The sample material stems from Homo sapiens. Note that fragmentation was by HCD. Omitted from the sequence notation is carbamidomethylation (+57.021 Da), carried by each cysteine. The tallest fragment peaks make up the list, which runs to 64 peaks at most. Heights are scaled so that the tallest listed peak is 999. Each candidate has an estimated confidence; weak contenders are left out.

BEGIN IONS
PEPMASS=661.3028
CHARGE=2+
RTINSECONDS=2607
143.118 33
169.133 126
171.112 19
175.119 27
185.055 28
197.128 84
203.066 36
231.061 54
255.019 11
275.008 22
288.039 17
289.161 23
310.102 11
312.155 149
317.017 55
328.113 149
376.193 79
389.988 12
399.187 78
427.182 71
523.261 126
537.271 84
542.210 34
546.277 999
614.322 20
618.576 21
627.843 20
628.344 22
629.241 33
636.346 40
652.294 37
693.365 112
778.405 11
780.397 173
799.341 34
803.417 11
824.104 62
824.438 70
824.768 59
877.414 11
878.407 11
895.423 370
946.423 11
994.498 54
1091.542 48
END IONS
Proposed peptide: DDPVDSGLFSNR
Certainty: 0.99
Competing matches: -
Chemical formula: C55H84N16O22
Share of listed intensity explained: 87%
Bonds covered: 10 of 11
From protein: Protein cordon-bleu (COBL, O75128)
Residues: 549-560
Protein's organism: Homo sapiens
Precursor neutral mass: 1320.591 Da
Assignments: 175.119 y1+, 289.161 y2+, 376.193 y3+, 523.261 y4+, 636.346 y5+, 693.365 y6+, 780.397 y7+, 895.423 y8+, 994.498 y9+, 1091.542 y10+, 546.277 y10++, 231.061 b2+, 328.113 b3+, 427.182 b4+, 542.210 b5+, 629.241 b6+, 799.341 b8+, 877.414 y8-H2O+, 878.407 y8-NH3+, 537.271 y10-H2O++, 310.102 b3-H2O+, 203.066 a2+, 399.187 a4+, 652.294 prec-H2O++, 143.118 GL-CO internal, 169.133 PV-CO internal, 171.112 GL internal, 197.128 PV internal, 312.155 DPV internal